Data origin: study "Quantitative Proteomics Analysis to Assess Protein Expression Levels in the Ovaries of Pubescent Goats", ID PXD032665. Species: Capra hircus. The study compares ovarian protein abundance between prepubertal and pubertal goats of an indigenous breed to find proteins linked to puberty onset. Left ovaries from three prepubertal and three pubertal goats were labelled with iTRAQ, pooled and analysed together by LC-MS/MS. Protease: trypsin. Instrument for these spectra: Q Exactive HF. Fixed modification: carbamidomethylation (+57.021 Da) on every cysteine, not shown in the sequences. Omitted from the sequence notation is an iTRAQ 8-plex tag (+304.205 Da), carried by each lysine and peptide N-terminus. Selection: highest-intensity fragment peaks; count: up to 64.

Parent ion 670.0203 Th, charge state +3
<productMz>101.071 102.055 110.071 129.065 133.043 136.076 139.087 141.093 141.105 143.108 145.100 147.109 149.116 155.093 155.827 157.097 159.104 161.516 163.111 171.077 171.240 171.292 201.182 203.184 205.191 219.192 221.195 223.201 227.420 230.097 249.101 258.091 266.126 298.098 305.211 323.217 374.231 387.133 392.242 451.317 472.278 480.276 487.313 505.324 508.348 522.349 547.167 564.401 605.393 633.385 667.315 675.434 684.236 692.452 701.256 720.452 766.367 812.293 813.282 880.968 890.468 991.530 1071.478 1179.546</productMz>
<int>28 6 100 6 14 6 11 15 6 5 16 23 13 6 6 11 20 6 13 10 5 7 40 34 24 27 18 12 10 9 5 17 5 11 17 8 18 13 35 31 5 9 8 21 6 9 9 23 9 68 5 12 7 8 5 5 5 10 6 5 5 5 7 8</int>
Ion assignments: Imm-Q at 101.071 | Imm-E at 102.055 | Imm-H at 110.071 | Imm-C(cam) at 133.043 | cleaved tag at 305.211 | int. PCE at 387.133 | b1 at 392.242 | y1 at 451.317 | b2-H2O at 487.313 | b2 at 505.324 | y2 at 564.401 | a3 at 605.393 | b3 at 633.385 | y3-NH3 at 675.434 | y3 at 692.452 | b5 at 890.468 | b7 at 1179.546
Interpretation: SLQPCECHQIK [very high, 99%]
Elemental formula: C71[13C]14H142N24[15N]2O25S2; Monoisotopic mass: 2007.0491 Da; Error: -5.0 ppm; Intensity explained: 44%; Backbone bonds with an ion: 8 of 10; Precursor neutral mass: 2007.039 Da